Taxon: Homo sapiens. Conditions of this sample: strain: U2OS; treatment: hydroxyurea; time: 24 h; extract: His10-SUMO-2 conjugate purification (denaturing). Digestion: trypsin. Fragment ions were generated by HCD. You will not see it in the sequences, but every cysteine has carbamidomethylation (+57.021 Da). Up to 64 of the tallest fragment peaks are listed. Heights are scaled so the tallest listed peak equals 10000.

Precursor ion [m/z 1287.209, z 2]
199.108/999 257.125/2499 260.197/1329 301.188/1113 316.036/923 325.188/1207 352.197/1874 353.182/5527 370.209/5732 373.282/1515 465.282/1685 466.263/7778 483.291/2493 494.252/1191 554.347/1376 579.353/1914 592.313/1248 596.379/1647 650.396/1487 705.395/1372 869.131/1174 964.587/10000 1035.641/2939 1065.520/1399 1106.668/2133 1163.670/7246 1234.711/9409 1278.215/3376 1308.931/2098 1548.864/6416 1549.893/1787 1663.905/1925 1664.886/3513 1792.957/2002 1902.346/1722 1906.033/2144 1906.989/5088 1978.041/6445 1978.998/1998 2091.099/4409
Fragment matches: 260.197 -> y2+ +LK, 373.282 -> y3+ +I, 964.587 -> y8+, 1035.641 -> y9+ +A, 1106.668 -> y10+ +A, 1163.670 -> y11+ +G, 1234.711 -> y12+ +A, 1548.864 -> y16+, 1663.905 -> y17+ +D, 1792.957 -> y18+ +Q(+0.98), 1906.989 -> y19+ +N, 1978.041 -> y20+ +A, 2091.099 -> y21+ +L, 257.125 -> b2+ +QQ, 370.209 -> b3+ +I, 483.291 -> b4+ +I, 596.379 -> b5+ +L, 352.197 -> b3-H2O+, 353.182 -> b3-NH3+, 465.282 -> b4-H2O+, 466.263 -> b4-NH3+, 579.353 -> b5-NH3+, 650.396 -> b6-NH3+, 1065.520 -> b10-NH3+, 1278.215 -> prec-H2O++, 199.108 -> int(PT), 592.313 -> int(PTFFV), 705.395 -> int(PTFFVI)
Top hit: QQIILANQ(+0.98)DGGTVAGAAPTFFVILK
How sure: 80%
Alternative assignments: QQIILAN(+0.98)QDGGTVAGAAPTFFVILK (confidence 15%)
The site of the modification is ambiguous.
Source protein: MAX gene-associated protein (MGA, Q8IWI9)
Species: Homo sapiens